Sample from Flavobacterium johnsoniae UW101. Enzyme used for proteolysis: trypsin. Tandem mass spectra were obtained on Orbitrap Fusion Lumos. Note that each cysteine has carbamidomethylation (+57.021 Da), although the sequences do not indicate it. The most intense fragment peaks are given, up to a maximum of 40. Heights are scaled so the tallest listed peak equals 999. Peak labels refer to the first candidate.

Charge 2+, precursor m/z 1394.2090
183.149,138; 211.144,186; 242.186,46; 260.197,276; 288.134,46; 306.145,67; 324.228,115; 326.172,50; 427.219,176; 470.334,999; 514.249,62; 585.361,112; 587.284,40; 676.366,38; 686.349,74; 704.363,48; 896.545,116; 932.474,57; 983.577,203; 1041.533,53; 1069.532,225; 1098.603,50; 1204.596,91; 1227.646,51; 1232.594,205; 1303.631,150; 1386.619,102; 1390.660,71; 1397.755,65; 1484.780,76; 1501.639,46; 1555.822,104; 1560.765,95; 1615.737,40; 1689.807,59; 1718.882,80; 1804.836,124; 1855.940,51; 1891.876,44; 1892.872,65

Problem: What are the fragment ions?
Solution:
y2 +LK 260.197
y4 +PI 470.334
y5 +D 585.361
y8 +PTL 896.545
y9 +S 983.577
y10 +D 1098.603
y11 +E 1227.646
y13 +GI 1397.755
y14 +S 1484.780
y15 +A 1555.822
y16 +Y 1718.882
y17 +H 1855.940
b3 +FGT 306.145
b7 704.363
b9 +LD 932.474
b10 +H 1069.532
b11 +Y 1232.594
b12 +A 1303.631
b13 +S 1390.660
b15 +GI 1560.765
b16 +E 1689.807
b17 +D 1804.836
b18 +S 1891.876
y2-H2O 242.186
b3-H2O 288.134
b6-H2O 587.284
b7-H2O 686.349
a7 676.366
a10 1041.533
a11 1204.596
internal-PI-CO 183.149
internal-PI 211.144
internal-PIL 324.228
internal-LDP 326.172
internal-PTLD 427.219
b18 M+1 1892.872

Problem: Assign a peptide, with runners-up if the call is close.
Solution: FGTLEGVLDHYASGIEDSPTLDPILK
Chance of being right: 99%
Could also be: -

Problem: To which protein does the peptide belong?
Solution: Cytochrome-c peroxidase (Fjoh_5007, A5F9V9), residues 284 to 309.